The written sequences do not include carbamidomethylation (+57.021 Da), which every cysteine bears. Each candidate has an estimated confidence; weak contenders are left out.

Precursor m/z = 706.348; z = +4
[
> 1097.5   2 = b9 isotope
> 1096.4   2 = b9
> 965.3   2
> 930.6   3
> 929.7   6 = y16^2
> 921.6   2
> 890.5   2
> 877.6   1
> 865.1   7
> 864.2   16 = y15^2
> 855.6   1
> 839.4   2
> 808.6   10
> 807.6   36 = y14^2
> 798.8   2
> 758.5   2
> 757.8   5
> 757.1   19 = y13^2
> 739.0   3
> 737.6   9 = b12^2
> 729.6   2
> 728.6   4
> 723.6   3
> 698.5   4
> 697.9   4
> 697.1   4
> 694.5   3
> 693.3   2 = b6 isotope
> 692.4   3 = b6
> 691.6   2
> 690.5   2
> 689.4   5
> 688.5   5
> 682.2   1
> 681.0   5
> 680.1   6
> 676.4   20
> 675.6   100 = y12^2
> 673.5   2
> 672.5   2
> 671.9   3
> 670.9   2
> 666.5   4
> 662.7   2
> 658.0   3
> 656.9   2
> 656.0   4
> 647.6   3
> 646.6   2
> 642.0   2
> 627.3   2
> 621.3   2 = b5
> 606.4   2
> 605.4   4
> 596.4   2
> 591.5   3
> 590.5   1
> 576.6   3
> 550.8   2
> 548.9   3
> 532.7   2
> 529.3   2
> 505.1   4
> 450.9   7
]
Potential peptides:
  YKDTLACLMITYPSTN[Deamidated]GVFDKEVR (40%)
Precursor neutral mass: 2821.363 Da

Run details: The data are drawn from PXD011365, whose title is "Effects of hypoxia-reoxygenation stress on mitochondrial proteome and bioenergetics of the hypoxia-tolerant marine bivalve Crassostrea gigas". organism=Magallana gigas. The sample: material: gill mitochondria; extract: phosphoprotein-enriched mitochondrial proteins. Proteins were digested with trypsin. Fragment m/z values are accurate only to about 0.5.